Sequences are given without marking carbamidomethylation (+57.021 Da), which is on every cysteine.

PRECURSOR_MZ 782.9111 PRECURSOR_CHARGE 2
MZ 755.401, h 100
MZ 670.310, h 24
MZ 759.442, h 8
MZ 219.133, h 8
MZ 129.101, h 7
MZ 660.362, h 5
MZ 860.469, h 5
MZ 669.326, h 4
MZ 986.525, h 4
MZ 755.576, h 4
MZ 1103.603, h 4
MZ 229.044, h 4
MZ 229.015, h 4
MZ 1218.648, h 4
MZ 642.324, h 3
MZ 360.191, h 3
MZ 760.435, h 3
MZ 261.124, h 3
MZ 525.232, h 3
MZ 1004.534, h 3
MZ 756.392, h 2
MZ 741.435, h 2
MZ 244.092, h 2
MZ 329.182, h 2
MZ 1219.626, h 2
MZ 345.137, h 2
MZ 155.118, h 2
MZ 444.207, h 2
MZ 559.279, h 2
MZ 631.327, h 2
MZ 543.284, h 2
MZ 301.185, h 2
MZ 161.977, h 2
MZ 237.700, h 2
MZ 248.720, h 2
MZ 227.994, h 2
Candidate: KTAPYVVTGSVDQTV
ID confidence: probable
Modified residues: none
Theoretical neutral mass: 1563.8144 Da
From protein: Platelet-activating factor acetylhydrolase IB subunit beta (PAFAH1B1, P43034)
Organism: Homo sapiens
Observed mass: 1563.808 Da
Ion assignments:
- y2, 219.133
- b3, 301.185
- b6, 660.362
- b7, 759.442
- b10, 1004.534
- b11, 1103.603
- y3-H2O, 329.182
- y4-H2O, 444.207
- b5-H2O, 543.284
- b10-H2O, 986.525

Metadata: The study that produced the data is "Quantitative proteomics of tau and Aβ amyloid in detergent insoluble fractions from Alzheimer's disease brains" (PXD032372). Taxonomy: Homo sapiens. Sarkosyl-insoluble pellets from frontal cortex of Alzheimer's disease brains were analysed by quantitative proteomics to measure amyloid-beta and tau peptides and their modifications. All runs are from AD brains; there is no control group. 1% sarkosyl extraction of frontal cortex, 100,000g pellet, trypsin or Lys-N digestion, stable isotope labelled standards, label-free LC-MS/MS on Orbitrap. Recorded for this sample: material: frontal cortex; clinical group: Alzheimer's disease. The digestion used Lys-N. Mass spectrometer Orbitrap Eclipse, fragmentation HCD.